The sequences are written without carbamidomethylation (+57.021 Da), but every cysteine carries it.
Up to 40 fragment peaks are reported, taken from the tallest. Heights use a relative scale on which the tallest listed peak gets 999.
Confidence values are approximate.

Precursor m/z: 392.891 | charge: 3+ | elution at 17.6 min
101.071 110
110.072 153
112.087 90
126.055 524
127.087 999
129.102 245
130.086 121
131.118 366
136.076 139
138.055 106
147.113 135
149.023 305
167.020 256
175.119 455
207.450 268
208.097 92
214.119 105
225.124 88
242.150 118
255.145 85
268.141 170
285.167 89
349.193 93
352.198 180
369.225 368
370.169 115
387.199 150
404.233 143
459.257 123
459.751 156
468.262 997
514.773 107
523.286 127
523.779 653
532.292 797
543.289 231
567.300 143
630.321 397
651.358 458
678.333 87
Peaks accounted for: y1 +R (175.119) | y3 +PP (369.225) | y6 +PGQ (651.358) | y7²⁺ +R (404.233) | y8²⁺ +Q (468.262) | y9²⁺ +Q (532.292) | b2 +LQ (242.150) | y2-NH3 (255.145) | y8-NH3²⁺ (459.751) | y9-NH3²⁺ (523.779) | b2-NH3 (225.124) | b3-H2O (352.198) | internal QR (285.167) | immonium Q (101.071) | immonium R-NH3 (112.087)
Candidate sequences:
1) LQQRPGQPPR (confidence 99%)
Molecular formula: C50H85N19O14; Share of listed intensity explained: 46%; Backbone bonds with an ion: 6 of 9; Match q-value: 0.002; Neutral mass: 1175.651 Da

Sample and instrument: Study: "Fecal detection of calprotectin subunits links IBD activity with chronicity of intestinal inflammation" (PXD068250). This sample is of Homo sapiens origin. The protease used was trypsin. Which instrument and fragmentation? Orbitrap Eclipse and HCD.